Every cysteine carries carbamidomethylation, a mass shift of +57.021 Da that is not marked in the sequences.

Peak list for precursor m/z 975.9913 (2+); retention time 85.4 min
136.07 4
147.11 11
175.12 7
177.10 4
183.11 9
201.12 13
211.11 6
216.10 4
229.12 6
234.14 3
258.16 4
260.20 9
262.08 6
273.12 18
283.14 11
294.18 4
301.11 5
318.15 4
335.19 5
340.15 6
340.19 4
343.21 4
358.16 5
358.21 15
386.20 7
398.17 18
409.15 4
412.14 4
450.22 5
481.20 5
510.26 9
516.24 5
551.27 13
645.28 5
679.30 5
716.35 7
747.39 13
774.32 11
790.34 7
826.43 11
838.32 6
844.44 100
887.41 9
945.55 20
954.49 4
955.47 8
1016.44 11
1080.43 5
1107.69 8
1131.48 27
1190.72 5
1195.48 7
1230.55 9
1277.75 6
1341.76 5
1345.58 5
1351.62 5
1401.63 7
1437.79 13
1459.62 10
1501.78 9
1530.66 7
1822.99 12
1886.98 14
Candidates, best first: {"SGAGICSM[Oxidation]GVM[Oxidation]RPELIIK": "more likely than not"}
Precursor neutral mass: 1949.968 Da
Peak identities:
m/z 147.11: y1
m/z 216.10: b3
m/z 260.20: y2
m/z 273.12: b4
m/z 358.21: a5
m/z 386.20: b5
m/z 1107.69: y10-CH4SO
m/z 1401.63: b14-CH4SO
m/z 1501.78: y13-CH4SO
Probable second peptide in the scan: GFDPGQDTYQPPVTDTSK (2+), giving y2 234.14, y3 335.19, y4 450.22, y5 551.27, y7 747.39, y8 844.44

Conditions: The sample under study is from Schistosoma mansoni. Experimental condition: material: male posterior third (back end); time: adult, 45 days after mouse infection; sex: male. Cleaved with trypsin.